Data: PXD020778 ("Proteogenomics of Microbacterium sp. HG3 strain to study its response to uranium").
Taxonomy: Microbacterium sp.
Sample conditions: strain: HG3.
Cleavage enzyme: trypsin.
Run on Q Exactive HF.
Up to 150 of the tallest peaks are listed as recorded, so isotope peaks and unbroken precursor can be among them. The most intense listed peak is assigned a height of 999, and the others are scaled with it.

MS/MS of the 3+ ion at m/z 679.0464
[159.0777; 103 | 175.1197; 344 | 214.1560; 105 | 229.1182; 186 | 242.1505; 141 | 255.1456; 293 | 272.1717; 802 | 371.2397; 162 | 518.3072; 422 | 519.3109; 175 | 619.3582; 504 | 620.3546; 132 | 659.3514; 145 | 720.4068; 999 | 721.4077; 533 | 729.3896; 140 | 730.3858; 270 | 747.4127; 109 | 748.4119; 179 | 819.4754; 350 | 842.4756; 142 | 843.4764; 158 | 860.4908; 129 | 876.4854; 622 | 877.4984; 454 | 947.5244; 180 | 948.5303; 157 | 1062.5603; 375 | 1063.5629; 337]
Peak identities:
ion	m/z
y1 +R	175.1197
y2 +P	272.1717
y3 +V	371.2397
y4 +F	518.3072
y5 +T	619.3582
y6 +T	720.4068
y7 +V	819.4754
y8 +G	876.4854
y9 +A	947.5244
y10 +D	1062.5603
b2 +QL	242.1505
b7	747.4127
b8 +L	860.4908
y2-17	255.1456
b7-18	729.3896
b7-17	730.3858
b8-18	842.4756
a2	214.1560
internal ID	229.1182
y4 M+1	519.3109
y6 M+1	721.4077
y9 M+1	948.5303
y10 M+1	1063.5629
What it could be:
  QLSLYAALIDAGVTTFVPR (0.99)
Modified residues: none
Calculated mass: 2034.1150 Da
Error: +1.2 ppm
Bonds covered: 13 of 18
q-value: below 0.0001
Source protein: Glutamate--tRNA ligase (gltX, A0A4Y4B246)
Residues: 234-252
Precursor neutral mass: 2034.117 Da
Residues whose order the peaks leave open: Q1-L2, S3-A7